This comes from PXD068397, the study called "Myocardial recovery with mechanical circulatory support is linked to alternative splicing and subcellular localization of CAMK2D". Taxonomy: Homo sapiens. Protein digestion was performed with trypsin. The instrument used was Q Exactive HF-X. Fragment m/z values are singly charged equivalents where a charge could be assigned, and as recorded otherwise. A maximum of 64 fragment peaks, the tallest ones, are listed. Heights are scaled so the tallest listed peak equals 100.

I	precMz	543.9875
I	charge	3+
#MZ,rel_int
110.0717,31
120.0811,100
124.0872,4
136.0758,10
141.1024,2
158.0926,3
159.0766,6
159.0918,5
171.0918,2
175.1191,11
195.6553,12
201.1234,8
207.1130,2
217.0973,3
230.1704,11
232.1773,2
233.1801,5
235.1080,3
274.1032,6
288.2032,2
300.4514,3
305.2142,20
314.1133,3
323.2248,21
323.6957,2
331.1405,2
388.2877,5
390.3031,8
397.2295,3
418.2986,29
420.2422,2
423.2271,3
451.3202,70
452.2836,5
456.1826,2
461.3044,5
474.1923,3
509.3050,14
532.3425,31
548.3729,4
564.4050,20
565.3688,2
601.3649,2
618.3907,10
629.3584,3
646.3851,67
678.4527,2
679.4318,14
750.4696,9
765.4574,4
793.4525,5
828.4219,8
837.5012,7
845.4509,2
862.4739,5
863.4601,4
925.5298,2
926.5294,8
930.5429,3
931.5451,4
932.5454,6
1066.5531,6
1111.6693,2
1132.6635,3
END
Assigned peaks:
| m/z | ion |
|---|---|
| 451.32 | y_1 |
| 564.41 | y_2 |
| 679.43 | y_3 |
| 750.47 | y_4 |
| 837.50 | y_5 |
| 418.30 | b_1 |
| 532.34 | b_2 |
| 646.39 | b_3 |
| 793.45 | b_4 |
| 1066.55 | b_7 |
| 629.36 | b_3-NH3 |
| 862.47 | b_5-H2O |
| 863.46 | b_5-NH3 |
| 390.30 | a_1 |
| 618.39 | a_3 |
| 765.46 | a_4 |
| 159.08 | internal SA |
| 207.11 | internal FS-CO |
| 217.10 | internal FS-H2O |
| 235.11 | internal FS |
| 274.10 | internal SAD |
| 120.08 | immonium F |
| 305.21 | cleaved tag |
Candidate: [TMTpro]-INNFSADIK[TMTpro], firm
Mods: a TMTpro tag on the N-terminus and a TMTpro tag on K9
Formula: C61[13C]14H122N14[15N]4O21
Intensity explained: 65%
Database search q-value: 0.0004
Protein: Plastin-3 (PLS3, P13797)
Taxon: Homo sapiens